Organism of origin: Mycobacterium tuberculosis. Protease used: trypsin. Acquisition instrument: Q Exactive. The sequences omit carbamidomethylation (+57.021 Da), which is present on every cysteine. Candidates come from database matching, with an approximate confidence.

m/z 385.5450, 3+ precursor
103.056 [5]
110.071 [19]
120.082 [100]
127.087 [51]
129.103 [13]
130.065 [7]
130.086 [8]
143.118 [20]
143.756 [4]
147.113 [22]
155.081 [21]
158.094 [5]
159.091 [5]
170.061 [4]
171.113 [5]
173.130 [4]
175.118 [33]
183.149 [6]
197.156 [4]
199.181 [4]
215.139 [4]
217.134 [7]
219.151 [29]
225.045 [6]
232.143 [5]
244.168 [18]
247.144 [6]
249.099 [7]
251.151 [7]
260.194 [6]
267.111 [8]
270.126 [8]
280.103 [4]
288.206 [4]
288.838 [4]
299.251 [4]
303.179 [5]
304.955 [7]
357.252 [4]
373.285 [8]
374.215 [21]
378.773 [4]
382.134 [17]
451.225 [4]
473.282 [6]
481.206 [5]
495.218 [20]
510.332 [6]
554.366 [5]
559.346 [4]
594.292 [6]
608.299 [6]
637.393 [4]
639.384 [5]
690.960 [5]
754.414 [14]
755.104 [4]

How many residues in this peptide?
10 residues in total.

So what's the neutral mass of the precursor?
That works out to 1153.613 Da: (m/z − 1.00728) × 3.

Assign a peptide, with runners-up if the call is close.
GPFVDEHLLK
Match probability: 0.99

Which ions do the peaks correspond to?
m/z 120.082: Imm-F
m/z 127.087: a2
m/z 219.151: int(FV-CO)
m/z 147.113: y1
m/z 155.081: b2
m/z 495.218: int(DEHL)
m/z 110.071: Imm-H
m/z 382.134: int(DEH)
m/z 754.414: y6
m/z 129.103: y1-H2O
m/z 130.086: y1-NH3
m/z 267.111: int(EH)
m/z 373.285: y3
m/z 251.151: int(HL)
m/z 249.099: int(EH-H2O)
m/z 260.194: y2
m/z 510.332: y4
m/z 247.144: int(FV)
m/z 639.384: y5
m/z 481.206: int(VDEH)

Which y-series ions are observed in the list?
y1, y2, y3, y4, y5 and y6.

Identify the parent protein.
Small ribosomal subunit protein uS19 (rpsS, P9WH45), residues 8 to 17.

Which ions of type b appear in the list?
b2.